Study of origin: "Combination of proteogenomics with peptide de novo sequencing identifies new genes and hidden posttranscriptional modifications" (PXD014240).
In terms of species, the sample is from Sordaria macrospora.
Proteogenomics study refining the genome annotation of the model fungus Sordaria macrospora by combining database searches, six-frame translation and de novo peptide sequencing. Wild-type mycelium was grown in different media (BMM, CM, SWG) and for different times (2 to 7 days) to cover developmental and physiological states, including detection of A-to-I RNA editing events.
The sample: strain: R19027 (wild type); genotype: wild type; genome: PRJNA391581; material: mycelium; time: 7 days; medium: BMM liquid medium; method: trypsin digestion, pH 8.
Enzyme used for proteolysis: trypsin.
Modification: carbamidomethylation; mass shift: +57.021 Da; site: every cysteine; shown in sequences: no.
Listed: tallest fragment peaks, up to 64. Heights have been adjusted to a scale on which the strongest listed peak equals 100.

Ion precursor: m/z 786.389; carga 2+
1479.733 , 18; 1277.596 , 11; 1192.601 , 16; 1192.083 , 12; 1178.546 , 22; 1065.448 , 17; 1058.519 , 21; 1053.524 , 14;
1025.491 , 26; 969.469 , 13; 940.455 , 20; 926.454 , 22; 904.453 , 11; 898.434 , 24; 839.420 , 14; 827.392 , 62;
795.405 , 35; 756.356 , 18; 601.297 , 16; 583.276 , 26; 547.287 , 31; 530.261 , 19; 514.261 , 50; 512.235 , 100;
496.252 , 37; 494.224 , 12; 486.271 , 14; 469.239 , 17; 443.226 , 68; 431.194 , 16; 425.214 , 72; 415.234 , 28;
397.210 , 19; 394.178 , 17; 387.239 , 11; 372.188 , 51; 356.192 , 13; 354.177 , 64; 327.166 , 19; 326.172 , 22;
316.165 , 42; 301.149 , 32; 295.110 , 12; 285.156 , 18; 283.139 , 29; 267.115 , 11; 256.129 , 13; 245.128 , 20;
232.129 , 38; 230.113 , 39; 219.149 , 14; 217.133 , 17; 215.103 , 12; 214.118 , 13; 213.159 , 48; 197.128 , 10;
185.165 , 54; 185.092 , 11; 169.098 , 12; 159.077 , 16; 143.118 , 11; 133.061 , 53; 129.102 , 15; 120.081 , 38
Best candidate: SAAAAAAPVEADPFAVN
P(correct): 99%
Other contenders: nothing close
Calculated mass: 1570.7627 Da
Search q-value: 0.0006
Protein: EDE1 protein (SMACR_08160, A0A8S8ZCT8)
Precursor neutral mass: 1570.763 Da
Peptide ends: one end was not made by the enzyme
Stretches of unproven order: S1-A2, P8-E10, A11-D12, P13-A15
Matched peaks:
133.061: y1
232.129: y2
547.287: y5
1058.519: y10
159.077: b2
230.113: b3
301.149: b4
372.188: b5
443.226: b6
514.261: b7
839.420: b10
1025.491: b12
214.118: y2-H2O
215.103: y2-NH3
285.156: y3-H2O
530.261: y5-NH3
283.139: b4-H2O
354.177: b5-H2O
425.214: b6-H2O
496.252: b7-H2O
486.271: a7
169.098: internal AP
197.128: internal PV
217.133: internal PF-CO
245.128: internal PF
316.165: internal PFA
326.172: internal PVE
397.210: internal APVE
415.234: internal PFAV
431.194: internal ADPF
512.235: internal PVEAD
120.081: imm(F)